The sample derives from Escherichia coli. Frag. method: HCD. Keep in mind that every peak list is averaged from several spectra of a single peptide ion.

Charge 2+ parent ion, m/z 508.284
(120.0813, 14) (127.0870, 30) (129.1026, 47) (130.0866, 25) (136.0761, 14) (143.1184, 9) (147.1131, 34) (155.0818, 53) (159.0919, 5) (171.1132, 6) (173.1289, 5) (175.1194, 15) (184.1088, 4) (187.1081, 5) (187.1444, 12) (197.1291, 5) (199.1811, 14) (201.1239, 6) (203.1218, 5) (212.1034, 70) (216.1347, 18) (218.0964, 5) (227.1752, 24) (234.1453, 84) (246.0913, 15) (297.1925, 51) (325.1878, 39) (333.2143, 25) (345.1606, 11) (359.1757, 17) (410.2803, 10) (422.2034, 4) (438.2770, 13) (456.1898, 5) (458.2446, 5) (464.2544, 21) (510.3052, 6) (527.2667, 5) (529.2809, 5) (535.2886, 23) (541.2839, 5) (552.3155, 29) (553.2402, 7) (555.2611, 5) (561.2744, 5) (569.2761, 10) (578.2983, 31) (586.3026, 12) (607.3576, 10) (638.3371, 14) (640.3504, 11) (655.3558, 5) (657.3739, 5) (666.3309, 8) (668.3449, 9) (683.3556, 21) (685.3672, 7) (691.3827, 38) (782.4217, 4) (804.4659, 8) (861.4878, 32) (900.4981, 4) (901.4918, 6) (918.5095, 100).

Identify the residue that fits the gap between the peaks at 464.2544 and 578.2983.
The difference is 114.0439, which corresponds to asparagine (N), residue mass 114.0429.

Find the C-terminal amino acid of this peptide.
Residue: lysine (K).

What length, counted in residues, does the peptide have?
10 amino acid residues.

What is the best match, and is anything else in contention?
PGGLLNMVSK - high

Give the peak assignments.
127.09 = a2, 129.10 = y1-18, 130.09 = y1-17, 143.12 = internal GL-28, 147.11 = y1, 155.08 = b2, 171.11 = internal GL, 184.11 = a3, 187.11 = internal VS, 199.18 = internal LL-28, 212.10 = b3, 216.13 = y2-18, 218.10 = internal NM-28, 227.18 = internal LL, 234.15 = y2, 246.09 = internal NM, 297.19 = a4, 325.19 = b4, 333.21 = y3, 345.16 = internal NMV, 359.18 = internal LNM, 458.24 = internal LNMV, 464.25 = y4, 535.29 = b6-17, 552.32 = b6, 561.27 = y5-17, 578.30 = y5, 655.36 = a7, 666.33 = b7-17, 683.36 = b7, 691.38 = y6, 782.42 = b8, 804.47 = y7, 861.49 = y8, 900.50 = y9-18, 918.51 = y9

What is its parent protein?
Ferrichrome outer membrane transporter/phage receptor (fhuA, P06971), residues 178 to 187.

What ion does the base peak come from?
mz=918.5095; ion=y9; description=the last 9 residues (GGLLNMVSK), charge 1+